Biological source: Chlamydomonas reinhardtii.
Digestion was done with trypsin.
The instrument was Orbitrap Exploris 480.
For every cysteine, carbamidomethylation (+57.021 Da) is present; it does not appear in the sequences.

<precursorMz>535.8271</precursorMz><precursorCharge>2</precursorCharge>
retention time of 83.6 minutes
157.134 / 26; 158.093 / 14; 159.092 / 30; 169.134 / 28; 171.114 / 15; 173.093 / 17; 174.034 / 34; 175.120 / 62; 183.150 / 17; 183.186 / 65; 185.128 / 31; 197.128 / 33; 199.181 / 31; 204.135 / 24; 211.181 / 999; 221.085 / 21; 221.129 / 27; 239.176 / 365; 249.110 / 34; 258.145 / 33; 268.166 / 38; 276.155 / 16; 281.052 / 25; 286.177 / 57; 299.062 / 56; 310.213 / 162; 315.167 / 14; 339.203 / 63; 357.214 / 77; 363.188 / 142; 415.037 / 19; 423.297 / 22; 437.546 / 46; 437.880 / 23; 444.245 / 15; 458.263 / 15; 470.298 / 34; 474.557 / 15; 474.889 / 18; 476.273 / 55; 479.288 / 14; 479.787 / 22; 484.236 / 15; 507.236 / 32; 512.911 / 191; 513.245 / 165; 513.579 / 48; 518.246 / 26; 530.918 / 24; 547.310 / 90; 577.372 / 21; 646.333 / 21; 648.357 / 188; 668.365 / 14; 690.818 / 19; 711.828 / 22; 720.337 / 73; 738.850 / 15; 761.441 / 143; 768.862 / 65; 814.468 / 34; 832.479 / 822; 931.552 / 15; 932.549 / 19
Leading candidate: (+26.02)-IVAITALSEK (good)
Modified residues: an acetaldehyde adduct on the N-terminus; Precursor mass error: +1.2 ppm; Intensity explained: 69%; Bond coverage: 8 of 9; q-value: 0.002; From protein: Cytochrome f (petA, P23577); Protein positions: 210-219; Order not fixed by the main ion series: E9-K10
What each peak is: 276.155 y2 | 363.188 y3 | 476.273 y4 | 547.310 y5 | 648.357 y6 | 761.441 y7 | 832.479 y8 | 931.552 y9 | 239.176 b2 | 310.213 b3 | 423.297 b4 | 258.145 y2-H2O | 458.263 y4-H2O | 814.468 y8-H2O | 577.372 b6-H2O | 211.181 a2 | 157.134 int. AI-CO | 171.114 int. VA | 173.093 int. TA | 185.128 int. AI | 268.166 int. AIT-H2O | 286.177 int. AIT | 357.214 int. AITA